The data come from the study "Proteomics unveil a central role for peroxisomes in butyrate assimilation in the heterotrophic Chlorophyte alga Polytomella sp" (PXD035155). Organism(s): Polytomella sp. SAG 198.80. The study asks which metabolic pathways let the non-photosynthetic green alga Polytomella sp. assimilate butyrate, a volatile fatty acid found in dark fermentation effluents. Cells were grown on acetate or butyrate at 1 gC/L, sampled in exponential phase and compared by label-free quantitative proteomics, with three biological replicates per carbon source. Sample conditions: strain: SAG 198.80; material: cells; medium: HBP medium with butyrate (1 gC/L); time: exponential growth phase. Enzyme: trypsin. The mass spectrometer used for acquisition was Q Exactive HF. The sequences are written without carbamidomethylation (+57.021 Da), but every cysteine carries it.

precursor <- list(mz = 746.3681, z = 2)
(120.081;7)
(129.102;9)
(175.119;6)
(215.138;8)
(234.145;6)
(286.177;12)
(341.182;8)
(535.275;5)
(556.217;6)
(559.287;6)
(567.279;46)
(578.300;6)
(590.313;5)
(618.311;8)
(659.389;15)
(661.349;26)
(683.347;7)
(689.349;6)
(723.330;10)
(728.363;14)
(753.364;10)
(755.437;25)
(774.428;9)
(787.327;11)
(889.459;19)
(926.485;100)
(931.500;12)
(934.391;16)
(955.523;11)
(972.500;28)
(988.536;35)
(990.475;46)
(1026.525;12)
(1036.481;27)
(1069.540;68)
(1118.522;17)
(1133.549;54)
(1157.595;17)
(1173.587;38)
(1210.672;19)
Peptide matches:
1. GVTTPM[+15.9949]DIANEISK - high
PTMs: oxidation on M6; Monoisotopic mass: 1490.7287 Da; Mass error: -4.7 ppm; Share of listed intensity explained: 31%; Source protein: threonine--tRNA ligase (PPAR00522_LOCUS19218, A0A7S0VMW3); Position in protein: 88-101; Measured neutral mass: 1490.722 Da
Fragment assignments:
- a2, 129.102
- y2, 234.145
- b4-H2O, 341.182
- y10-CH4SO^2+, 535.275
- y10^2+, 567.279
- y5, 590.313
- y6, 661.349
- y7, 774.428
- y8, 889.459
- y9-CH4SO, 972.500
- y9, 1036.481
- y10, 1133.549